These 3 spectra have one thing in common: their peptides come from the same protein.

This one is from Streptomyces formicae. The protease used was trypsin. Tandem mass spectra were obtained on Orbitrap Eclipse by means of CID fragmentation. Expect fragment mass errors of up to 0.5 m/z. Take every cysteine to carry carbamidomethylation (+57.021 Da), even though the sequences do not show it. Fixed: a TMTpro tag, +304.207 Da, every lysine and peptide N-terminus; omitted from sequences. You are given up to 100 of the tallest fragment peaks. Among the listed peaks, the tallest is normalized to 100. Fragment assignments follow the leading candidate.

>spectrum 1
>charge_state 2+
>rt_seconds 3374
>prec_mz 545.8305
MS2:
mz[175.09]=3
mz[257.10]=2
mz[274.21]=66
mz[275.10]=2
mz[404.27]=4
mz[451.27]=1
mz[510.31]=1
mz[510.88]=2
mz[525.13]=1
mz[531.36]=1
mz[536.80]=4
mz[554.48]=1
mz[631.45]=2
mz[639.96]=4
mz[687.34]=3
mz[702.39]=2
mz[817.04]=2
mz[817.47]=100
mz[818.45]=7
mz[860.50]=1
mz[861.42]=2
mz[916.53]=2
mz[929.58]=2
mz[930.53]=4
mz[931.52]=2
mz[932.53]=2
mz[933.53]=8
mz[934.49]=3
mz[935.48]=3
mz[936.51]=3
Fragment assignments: 175.09 -> y1, 257.10 -> y2-NH3, 274.21 -> y2, 404.27 -> b1, 536.80 -> prec-H2O++, 687.34 -> y7, 702.39 -> b5, 817.47 -> b6, 818.45 -> b6 isotope, 916.53 -> b7
Call: VGGIADVR
How sure: 99%

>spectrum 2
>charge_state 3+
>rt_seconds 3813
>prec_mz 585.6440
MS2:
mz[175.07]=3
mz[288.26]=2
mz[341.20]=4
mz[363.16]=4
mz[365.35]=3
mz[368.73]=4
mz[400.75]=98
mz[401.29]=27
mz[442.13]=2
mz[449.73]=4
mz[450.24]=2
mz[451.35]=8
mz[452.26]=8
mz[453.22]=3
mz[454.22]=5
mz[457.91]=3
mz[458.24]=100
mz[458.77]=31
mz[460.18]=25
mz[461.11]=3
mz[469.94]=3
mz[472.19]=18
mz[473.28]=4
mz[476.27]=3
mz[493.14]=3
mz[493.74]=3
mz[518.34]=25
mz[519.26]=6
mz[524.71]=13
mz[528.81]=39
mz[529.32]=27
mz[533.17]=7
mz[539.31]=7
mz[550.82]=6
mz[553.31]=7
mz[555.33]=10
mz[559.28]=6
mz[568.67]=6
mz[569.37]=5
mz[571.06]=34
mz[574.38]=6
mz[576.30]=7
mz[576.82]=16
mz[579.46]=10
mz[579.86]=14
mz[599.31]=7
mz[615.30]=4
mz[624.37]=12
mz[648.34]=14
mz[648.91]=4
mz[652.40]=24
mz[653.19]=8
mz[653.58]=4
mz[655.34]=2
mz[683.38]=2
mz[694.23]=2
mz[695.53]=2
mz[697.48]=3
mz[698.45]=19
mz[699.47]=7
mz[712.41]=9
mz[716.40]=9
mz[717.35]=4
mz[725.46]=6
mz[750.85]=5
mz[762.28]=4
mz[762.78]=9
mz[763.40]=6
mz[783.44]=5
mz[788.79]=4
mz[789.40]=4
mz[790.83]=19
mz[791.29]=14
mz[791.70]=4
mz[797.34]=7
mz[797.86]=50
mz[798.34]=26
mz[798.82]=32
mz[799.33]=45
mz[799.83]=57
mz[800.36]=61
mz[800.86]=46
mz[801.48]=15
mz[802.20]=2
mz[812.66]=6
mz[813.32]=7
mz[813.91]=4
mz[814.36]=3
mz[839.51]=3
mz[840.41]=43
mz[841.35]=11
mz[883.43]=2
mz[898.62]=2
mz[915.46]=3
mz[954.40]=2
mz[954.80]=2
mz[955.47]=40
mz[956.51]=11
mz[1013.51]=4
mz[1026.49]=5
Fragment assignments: 175.07 -> y1, 363.16 -> y3, 400.75 -> y7++, 452.26 -> b1, 453.22 -> b1 isotope, 458.24 -> y8++, 460.18 -> y4, 461.11 -> y4 isotope, 553.31 -> b2, 579.86 -> prec-H2O+++, 599.31 -> y5-NH3, 624.37 -> b3, 648.34 -> b9++, 652.40 -> y12++, 712.41 -> y6-NH3, 725.46 -> b4, 762.78 -> b11++, 790.83 -> b12++, 800.36 -> y7, 840.41 -> b5, 841.35 -> b5 isotope, 915.46 -> y8, 955.47 -> b6, 956.51 -> b6 isotope, 1026.49 -> b7
Call: FTATDDALRPMGR
How sure: 99%

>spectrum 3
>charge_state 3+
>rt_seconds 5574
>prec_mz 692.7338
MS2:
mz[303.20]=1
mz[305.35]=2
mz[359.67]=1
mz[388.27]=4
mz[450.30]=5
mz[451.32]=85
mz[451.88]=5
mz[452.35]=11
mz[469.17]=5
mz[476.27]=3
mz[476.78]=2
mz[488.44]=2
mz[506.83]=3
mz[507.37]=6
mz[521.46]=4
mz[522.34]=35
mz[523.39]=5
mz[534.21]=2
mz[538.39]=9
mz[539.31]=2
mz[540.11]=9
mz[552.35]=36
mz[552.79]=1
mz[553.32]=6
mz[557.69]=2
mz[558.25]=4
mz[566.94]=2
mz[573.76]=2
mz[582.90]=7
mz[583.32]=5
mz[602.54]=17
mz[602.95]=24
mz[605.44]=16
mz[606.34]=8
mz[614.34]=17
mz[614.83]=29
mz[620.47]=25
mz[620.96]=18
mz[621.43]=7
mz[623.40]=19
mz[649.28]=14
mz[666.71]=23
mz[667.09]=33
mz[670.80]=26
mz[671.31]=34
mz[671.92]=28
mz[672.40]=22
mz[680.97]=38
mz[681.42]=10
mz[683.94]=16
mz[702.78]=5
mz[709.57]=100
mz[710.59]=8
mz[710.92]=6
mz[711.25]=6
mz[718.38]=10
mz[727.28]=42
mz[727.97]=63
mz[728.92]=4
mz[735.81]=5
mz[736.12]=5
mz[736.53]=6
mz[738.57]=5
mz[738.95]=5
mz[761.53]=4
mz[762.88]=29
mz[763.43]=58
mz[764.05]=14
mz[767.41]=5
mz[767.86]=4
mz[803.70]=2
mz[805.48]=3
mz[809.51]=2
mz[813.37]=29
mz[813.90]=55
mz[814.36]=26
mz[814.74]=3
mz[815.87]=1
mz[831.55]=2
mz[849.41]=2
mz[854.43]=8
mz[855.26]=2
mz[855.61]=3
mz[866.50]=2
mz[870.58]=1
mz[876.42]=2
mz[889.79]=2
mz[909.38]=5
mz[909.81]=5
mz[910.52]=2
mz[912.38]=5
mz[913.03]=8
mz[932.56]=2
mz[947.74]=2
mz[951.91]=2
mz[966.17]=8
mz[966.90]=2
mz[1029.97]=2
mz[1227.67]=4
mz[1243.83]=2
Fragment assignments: 451.32 -> y1, 476.27 -> b6++, 552.35 -> y2, 583.32 -> b2, 602.95 -> y8-H2O++, 605.44 -> y3-H2O or b8-H2O++, 614.34 -> b8++, 623.40 -> y3, 671.31 -> b9++, 718.38 -> y4-H2O or b10-H2O++, 727.28 -> b10++, 736.53 -> y4, 762.88 -> b11++, 813.90 -> b12++, 831.55 -> y5-H2O, 854.43 -> b5, 855.26 -> b5 isotope, 1227.67 -> b8
Call: DYEAAPYLILATK
How sure: 99%

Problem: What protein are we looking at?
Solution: DNA gyrase subunit A (gyrA, A0A291QC50).

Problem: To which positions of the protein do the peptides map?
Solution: VGGIADVR (303-310), DYEAAPYLILATK (623-635), FTATDDALRPMGR (695-707).

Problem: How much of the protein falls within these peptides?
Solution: 34 of 867 residues (4%).